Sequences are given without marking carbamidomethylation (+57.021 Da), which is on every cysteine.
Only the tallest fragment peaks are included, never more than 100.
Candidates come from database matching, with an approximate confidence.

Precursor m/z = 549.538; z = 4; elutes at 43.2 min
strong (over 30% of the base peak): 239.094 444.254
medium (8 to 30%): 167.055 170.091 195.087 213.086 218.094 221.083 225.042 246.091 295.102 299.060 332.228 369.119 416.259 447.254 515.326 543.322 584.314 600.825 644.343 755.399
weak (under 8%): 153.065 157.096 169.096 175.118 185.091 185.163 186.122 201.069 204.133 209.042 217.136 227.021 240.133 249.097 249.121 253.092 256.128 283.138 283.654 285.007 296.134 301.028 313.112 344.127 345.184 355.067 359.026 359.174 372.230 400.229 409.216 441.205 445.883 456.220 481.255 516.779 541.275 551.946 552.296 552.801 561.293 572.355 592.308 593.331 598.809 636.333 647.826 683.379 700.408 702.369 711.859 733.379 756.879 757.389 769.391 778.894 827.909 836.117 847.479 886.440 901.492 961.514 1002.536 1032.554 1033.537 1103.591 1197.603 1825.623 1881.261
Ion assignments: 444.254 [b4], 543.322 [b5], 755.399 [b7], 515.326 [a5], 416.259 [a4], 447.254 [y4], 332.228 [y3], 584.314 [y5], 344.127 [int. PDM], 1002.536 [y9], 886.440 [b8], 345.184 [b3], 598.809 [y11++], 561.293 [y10-H2O++], 711.859 [y13-H2O++], 756.879 [b14++], 901.492 [y8], 296.134 [int. GHT], 647.826 [b12++], 683.379 [y6], 409.216 [int. IGHT]
Best match: RSTVVPDMIGHTFAVHN[+0.9840]GKK
Confidence: very high, 98%
Runners-up: none found
PTMs: deamidation on N17
Formula: C96H155N29O28S
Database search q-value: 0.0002
Source protein: Small ribosomal subunit protein uS19 (rpsS, A0A0K2G9L0)
Protein positions: 37-56
Precursor neutral mass: 2194.123 Da

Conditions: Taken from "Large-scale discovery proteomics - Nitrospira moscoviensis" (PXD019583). The sample originates from Nitrospira moscoviensis. Conditions of this sample: run type: fraction series; strain: M-1; genome: NZ_CP011801.1; material: cells; medium: NOB mineral salts medium with nitrite; setting: membrane bioreactor, steady state; extract: soluble protein fraction, high pH reversed-phase fractionated; fraction: high pH fraction 6. The proteins had been digested by trypsin. The mass spectrometer used for acquisition was Q Exactive.